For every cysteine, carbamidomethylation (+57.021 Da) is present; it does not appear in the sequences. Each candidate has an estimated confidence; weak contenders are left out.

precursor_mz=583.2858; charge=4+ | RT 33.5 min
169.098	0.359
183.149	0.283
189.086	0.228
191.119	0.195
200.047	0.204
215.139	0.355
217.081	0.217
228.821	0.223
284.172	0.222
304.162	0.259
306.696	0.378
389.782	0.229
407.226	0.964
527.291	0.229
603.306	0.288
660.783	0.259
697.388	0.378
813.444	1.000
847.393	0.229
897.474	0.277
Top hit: LREAGLGAELSEEQFEDTAHK
Est. probability: 90%
Modified residues: none
Formula: C99H156N28O37
Mass error: -1.9 ppm
Bond coverage: 6 of 20
Organism: Caulobacter vibrioides
Precursor neutral mass: 2329.114 Da
Order not fixed by the main ion series: L1-G5, L6-G7, A8-E9, S11-Q14, F15-A19, H20-K21
Ion assignments: 191.119 b3-H2O^2, 284.172 y2, 527.291 b5, 660.783 y11^2, 697.388 b7, 847.393 y7, 897.474 b9

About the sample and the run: This sample is of Caulobacter vibrioides origin. Experimental condition: strain: NA1000 derivative; material: cells; extract: anti-FLAG co-immunoprecipitation after formaldehyde crosslinking. Digestion: trypsin. The peptide ions were fragmented by HCD; the mass spectrometer was Q Exactive Plus.